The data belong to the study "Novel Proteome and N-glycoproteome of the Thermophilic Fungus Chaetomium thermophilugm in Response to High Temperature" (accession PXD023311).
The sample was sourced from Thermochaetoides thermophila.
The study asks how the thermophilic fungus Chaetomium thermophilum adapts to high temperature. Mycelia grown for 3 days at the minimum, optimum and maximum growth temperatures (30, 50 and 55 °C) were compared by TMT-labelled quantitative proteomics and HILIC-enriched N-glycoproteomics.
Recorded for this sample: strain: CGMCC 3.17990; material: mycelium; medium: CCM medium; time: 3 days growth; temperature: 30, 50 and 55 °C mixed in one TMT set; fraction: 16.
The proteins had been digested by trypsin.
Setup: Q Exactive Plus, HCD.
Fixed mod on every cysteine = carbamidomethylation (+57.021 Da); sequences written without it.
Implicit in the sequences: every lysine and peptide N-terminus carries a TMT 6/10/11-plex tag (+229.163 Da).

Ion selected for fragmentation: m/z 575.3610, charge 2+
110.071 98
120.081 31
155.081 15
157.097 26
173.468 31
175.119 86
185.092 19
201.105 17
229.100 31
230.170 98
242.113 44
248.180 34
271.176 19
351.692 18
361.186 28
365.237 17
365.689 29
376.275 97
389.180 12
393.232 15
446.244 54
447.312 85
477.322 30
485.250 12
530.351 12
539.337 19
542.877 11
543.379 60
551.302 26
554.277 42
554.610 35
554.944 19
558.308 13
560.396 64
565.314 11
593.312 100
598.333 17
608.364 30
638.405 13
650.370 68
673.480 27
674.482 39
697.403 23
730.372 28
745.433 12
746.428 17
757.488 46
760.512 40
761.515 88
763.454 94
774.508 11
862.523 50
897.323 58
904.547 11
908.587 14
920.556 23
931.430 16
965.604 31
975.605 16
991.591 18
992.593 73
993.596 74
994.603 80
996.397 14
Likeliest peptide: YSAVLVLR
ID confidence: very high
Molecular formula: C51[13C]4H93N12[15N]O13; Theoretical neutral mass: 1148.7120 Da; Mass error: -4.0 ppm; Cleavages seen: 6 of 7; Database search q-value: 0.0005; Protein match: Serine/threonine-protein kinase TOR (CTHT_0046380, G0S9M0); Taxon: Chaetomium thermophilum
Explained peaks:
175.119  y1
230.170  intact tag
271.176  y2-NH3
365.237  a1
393.232  b1
551.302  b3
650.370  b4
757.488  y7
763.454  b5
862.523  b6
975.605  b7